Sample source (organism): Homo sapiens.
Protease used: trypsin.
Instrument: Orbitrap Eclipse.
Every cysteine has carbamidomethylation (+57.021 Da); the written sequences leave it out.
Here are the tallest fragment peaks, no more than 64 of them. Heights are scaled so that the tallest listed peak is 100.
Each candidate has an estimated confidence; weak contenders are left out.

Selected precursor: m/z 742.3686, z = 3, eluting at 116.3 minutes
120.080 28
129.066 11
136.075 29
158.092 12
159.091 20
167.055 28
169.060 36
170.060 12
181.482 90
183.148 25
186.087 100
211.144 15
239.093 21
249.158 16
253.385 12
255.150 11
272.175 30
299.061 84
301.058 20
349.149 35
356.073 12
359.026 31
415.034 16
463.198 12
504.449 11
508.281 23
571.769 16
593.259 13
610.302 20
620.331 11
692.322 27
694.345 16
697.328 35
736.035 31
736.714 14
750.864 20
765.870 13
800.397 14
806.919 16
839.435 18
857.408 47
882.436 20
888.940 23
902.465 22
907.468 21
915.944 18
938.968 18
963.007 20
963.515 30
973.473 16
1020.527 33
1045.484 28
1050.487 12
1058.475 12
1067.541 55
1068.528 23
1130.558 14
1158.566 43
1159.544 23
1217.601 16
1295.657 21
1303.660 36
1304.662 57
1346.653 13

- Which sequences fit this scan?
  GQYISPFHDIPIYADKDVF [0.99]

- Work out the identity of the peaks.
  508.281 (y4), 694.345 (y6 +AD), 857.408 (y7 +Y), 1067.541 (y9 +PI), 1295.657 (y11 +DI), 882.436 (y15(2+)), 938.968 (y16(2+) +I), 1020.527 (y17(2+) +Y), 186.087 (b2 +GQ), 349.149 (b3 +Y), 1045.484 (b9), 1158.566 (b10 +I), 169.060 (b2-NH3), 158.092 (a2), 610.302 (internal-PFHDI), 120.080 (imm. F), 136.075 (imm. Y)

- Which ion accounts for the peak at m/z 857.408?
  Ion: y7. m/z: 857.408. Corresponds to the last 7 residues (YADKDVF), charge 1+.

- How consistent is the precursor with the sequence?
  A theoretical m/z of 742.3686 puts the error at 0.0 ppm.

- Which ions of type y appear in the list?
  y4, y6, y7, y9, y11, y15, y16 and y17.

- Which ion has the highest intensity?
  The peak at m/z 186.087 comes from b2, that is, the first 2 residues (GQ), charge 1+.